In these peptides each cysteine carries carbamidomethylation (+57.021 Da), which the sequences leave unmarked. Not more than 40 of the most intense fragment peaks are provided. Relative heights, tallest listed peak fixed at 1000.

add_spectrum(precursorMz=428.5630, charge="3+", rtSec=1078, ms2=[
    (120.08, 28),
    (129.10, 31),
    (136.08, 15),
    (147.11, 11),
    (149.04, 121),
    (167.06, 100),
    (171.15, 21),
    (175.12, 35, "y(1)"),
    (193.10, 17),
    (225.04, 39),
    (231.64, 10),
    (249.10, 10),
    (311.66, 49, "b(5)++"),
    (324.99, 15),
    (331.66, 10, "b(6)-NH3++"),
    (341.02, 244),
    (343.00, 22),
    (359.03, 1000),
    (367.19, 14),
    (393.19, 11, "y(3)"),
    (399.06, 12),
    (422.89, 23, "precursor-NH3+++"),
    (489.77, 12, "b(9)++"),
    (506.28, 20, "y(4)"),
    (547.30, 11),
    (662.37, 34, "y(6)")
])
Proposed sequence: GRRHDGVLSMR
Est. probability: 0.90
Mass error: -0.4 ppm; Share of listed intensity explained: 10%; Bonds covered: 5 of 10; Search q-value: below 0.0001; Source protein: Sushi domain-containing protein (A0A8C4NNZ1); Position in protein: 1105-1115; Species: Dicentrarchus labrax; Measured neutral mass: 1282.667 Da

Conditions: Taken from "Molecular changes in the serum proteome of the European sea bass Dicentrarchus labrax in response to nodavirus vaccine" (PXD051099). The material is from Dicentrarchus labrax. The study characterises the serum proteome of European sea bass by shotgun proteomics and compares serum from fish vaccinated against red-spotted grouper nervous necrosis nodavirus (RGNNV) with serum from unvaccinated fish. Sample conditions: material: blood serum. Proteolytic enzyme: trypsin. Mass spectrometer used: Orbitrap Exploris 480.